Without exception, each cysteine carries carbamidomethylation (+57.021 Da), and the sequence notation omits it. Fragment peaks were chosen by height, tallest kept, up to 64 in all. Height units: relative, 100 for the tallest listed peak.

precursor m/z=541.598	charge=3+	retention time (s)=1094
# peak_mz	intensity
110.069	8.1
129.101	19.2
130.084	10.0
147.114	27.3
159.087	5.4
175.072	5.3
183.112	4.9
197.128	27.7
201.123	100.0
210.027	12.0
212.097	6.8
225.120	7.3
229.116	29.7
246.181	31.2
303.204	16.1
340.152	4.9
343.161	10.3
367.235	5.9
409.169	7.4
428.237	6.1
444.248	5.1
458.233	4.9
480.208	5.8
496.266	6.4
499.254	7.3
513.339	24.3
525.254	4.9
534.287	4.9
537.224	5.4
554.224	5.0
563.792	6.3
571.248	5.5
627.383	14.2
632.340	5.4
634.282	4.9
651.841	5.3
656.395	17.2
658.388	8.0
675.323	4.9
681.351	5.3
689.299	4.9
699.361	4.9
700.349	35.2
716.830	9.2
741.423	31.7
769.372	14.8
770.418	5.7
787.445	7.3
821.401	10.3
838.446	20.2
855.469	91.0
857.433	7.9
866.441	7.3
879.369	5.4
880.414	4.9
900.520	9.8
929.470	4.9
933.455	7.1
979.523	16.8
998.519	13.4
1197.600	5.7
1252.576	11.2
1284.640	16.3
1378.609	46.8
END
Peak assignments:
y1: 147.114
y2: 246.181
y5: 632.340
y8++: 499.254
b2: 225.120
b3: 340.152
b12++: 689.299
y1-H2O: 129.101
b4-H2O: 409.169
b5-H2O: 480.208
a2: 197.128
H immonium: 110.069
Interpretation: [Gln->pyro-Glu]-QLDSAQHDLDRDVK
Reliability: highly likely, 90%
Close rivals: none in contention
Mods: cyclisation to pyroglutamate on the N-terminus; Molecular formula: C67H107N21O26; Calculated mass: 1621.7696 Da; Stretches of unproven order: Q1-L2, S4-Q6, H7-L9, D10-D12

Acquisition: Species sampled: Bacillus thuringiensis. For digestion, trypsin was used. Mass spectrometer: TripleTOF 6600.